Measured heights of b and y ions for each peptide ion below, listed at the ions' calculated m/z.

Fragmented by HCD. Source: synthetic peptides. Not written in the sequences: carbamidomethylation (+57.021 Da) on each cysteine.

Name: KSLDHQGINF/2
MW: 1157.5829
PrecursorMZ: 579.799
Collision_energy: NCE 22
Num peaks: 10
166.086 24 y1
280.129 35 y2
440.238 16 b8^2
497.259 100 b9^2
581.304 13 b5
709.363 12 b6
715.352 11 y6
879.468 51 b8
943.463 13 y8
1030.495 19 y9

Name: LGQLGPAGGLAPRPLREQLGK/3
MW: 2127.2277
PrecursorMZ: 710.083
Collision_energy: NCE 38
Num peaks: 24
147.113 4 y1
159.113 1 y3^2
171.113 17 b2
204.134 6 y2
299.171 45 b3
317.218 4 y3
412.255 2 b4
445.277 1 y4
469.277 2 b5
574.320 1 y5
597.359 3 y10^2
632.878 3 y11^2
637.367 2 b7
717.931 5 y13^2
746.441 16 y14^2
781.960 11 y15^2
830.486 50 y16^2
842.486 3 b17^2
858.997 100 y17^2
915.539 35 y18^2
940.557 5 y8
979.568 2 y19^2
1008.079 7 y20^2
1193.711 1 y10

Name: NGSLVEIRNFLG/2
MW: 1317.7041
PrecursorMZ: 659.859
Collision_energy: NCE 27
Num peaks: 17
172.072 27 b2
189.123 16 y2
259.104 37 b3
372.188 22 b4
471.256 22 b5
492.267 9 b9^2
565.801 19 b10^2
606.336 28 y5
719.420 39 y6
848.462 100 y7
869.484 8 b8
947.531 93 y8
983.527 14 b9
1060.615 38 y9
1130.595 35 b10
1147.647 13 y10
1204.668 7 y11

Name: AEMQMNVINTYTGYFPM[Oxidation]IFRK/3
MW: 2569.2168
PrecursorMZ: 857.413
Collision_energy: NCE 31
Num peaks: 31
147.113 6 y1
201.087 100 b2
303.214 6 y2
332.127 23 b3
404.231 25 y6^2
450.282 15 y3
460.186 15 b4
477.765 8 y7^2
563.366 10 y4
587.807 4 y9^2
591.227 9 b5
638.331 6 y10^2
705.269 5 b6
719.863 7 y11^2
770.387 6 y12^2
804.338 13 b7
807.455 81 y6
827.408 20 y13^2
883.950 23 y14^2
933.485 4 y15^2
954.523 28 y7
990.506 9 y16^2
1031.465 5 b9
1056.026 15 y17^2
1117.586 17 y8
1132.513 5 b10
1174.608 37 y9
1275.655 42 y10
1438.719 19 y11
1539.766 10 y12
1766.893 8 y14

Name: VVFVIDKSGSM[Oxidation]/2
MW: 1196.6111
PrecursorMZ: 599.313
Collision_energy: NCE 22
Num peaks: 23
166.053 11 y1
199.144 100 b2
253.085 5 y2
310.107 4 y3
346.213 81 b3
377.176 3 y7^2
397.139 8 y4
426.710 3 y8^2
445.281 48 b4
500.244 87 y9^2
525.234 9 y5
549.779 6 y10^2
558.365 14 b5
640.261 51 y6
673.392 3 b6
753.345 94 y7
801.487 1 b7
852.413 36 y8
888.519 2 b8
945.540 2 b9
999.482 69 y9
1032.572 4 b10
1098.550 2 y10

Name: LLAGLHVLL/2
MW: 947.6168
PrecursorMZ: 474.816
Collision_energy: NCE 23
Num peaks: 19
132.102 7 y1
227.175 46 b2
245.186 4 y2
298.213 5 b3
303.192 1 b6^2
344.254 1 y3
352.726 6 b7^2
355.234 1 b4
361.732 2 y7^2
409.268 6 b8^2
418.274 3 y8^2
481.313 3 y4
594.397 1 y5
605.377 2 b6
651.419 11 y6
704.445 13 b7
722.456 100 y7
817.529 8 b8
835.540 14 y8

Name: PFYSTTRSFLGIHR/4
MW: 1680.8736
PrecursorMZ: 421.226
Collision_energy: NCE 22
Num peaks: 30
156.593 13 y2^2
175.119 8 y1
213.135 5 y3^2
241.645 11 y4^2
245.128 19 b2
298.187 4 y5^2
312.178 44 y2
396.560 1 y10^3
408.192 4 b3
415.238 3 y7^2
425.262 11 y3
425.570 8 y11^3
427.214 2 b7^2
470.730 8 b8^2
479.925 59 y12^3
482.283 43 y4
493.288 1 y8^2
503.261 3 b13^3
528.948 25 y13^3
543.812 8 y9^2
544.264 23 b9^2
594.336 27 y10^2
600.806 4 b10^2
629.317 19 b11^2
637.852 100 y11^2
719.383 19 y12^2
853.420 1 b7
940.452 1 b8
1087.521 1 b9
1257.626 1 b11

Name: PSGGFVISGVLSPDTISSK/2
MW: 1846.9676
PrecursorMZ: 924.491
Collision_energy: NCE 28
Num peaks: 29
147.113 5 y1
185.092 5 b2
234.145 12 y2
242.114 7 b3
299.135 13 b4
321.177 32 y3
434.261 8 y4
446.203 52 b5
545.272 89 b6
650.336 1 y6
658.356 67 b7
745.388 21 b8
747.388 62 y7
802.409 9 b9
832.449 1 y17^2
834.420 63 y8
901.478 30 b10
947.504 52 y9
1014.562 22 b11
1046.573 13 y10
1101.594 19 b12
1103.594 49 y11
1190.626 100 y12
1303.710 58 y13
1313.674 6 b14
1402.779 20 y14
1414.721 3 b15
1527.805 1 b16
1549.847 1 y15

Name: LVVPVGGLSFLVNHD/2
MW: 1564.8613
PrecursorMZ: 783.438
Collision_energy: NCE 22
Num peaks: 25
213.160 23 b2
271.104 1 y2
312.228 14 b3
385.147 2 y3
409.281 1 b4
484.215 1 y4
508.349 2 b5
565.371 1 b6
597.299 1 y5
622.392 1 b7
627.828 100 y12^2
677.362 29 y13^2
716.919 1 b14^2
735.476 1 b8
744.367 1 y6
822.508 1 b9
831.400 2 y7
944.484 1 y8
969.577 1 b10
1001.505 2 y9
1058.526 5 y10
1082.661 1 b11
1157.595 1 y11
1254.648 31 y12
1353.716 2 y13

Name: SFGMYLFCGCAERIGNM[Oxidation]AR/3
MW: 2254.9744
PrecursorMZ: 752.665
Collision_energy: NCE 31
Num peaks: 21
175.119 9 y1
235.108 33 b2
246.156 1 y2
292.129 100 b3
417.224 3 y7^2
423.170 7 b4
481.745 1 y8^2
517.264 1 y9^2
564.256 4 y5
586.233 4 b5
597.279 1 y10^2
625.790 19 y11^2
677.340 1 y6
699.317 1 b6
705.805 34 y12^2
779.340 92 y13^2
833.441 2 y7
835.882 70 y14^2
917.413 72 y15^2
982.934 9 y16^2
1011.444 55 y17^2

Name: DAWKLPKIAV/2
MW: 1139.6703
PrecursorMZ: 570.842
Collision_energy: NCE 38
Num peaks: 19
118.086 32 y1
187.071 23 b2
189.123 57 y2
302.207 7 y3
373.151 49 b3
384.771 3 y7^2
430.302 13 y4
476.784 6 b8^2
477.810 3 y8^2
501.246 23 b4
512.303 7 b9^2
527.355 75 y5
614.330 100 b5
640.439 28 y6
711.382 9 b6
768.534 20 y7
839.477 8 b7
952.561 8 b8
954.614 4 y8

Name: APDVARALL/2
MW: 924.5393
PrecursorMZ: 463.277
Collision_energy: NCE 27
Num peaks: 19
132.102 5 y1
169.097 9 b2
245.186 1 y2
284.124 8 b3
305.669 1 b6^2
316.223 1 y3
341.188 3 b7^2
379.232 1 y7^2
383.193 4 b4
397.730 7 b8^2
427.758 100 y8^2
472.324 3 y4
543.361 21 y5
610.331 2 b6
642.430 15 y6
681.368 4 b7
757.457 43 y7
794.452 5 b8
854.509 6 y8

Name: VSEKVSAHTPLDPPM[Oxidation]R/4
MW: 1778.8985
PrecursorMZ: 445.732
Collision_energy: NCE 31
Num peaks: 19
175.119 28 y1
187.108 13 b2
210.107 4 y3^2
258.634 71 y4^2
322.154 12 y2
419.207 100 y3
419.725 17 b8^2
421.215 11 y7^2
444.245 6 b4
470.248 27 b9^2
516.260 80 y4
518.775 4 b10^2
543.314 5 b5
575.317 16 b11^2
632.830 36 b12^2
803.401 5 b15^2
838.442 4 b8
841.424 6 y7
939.489 16 b9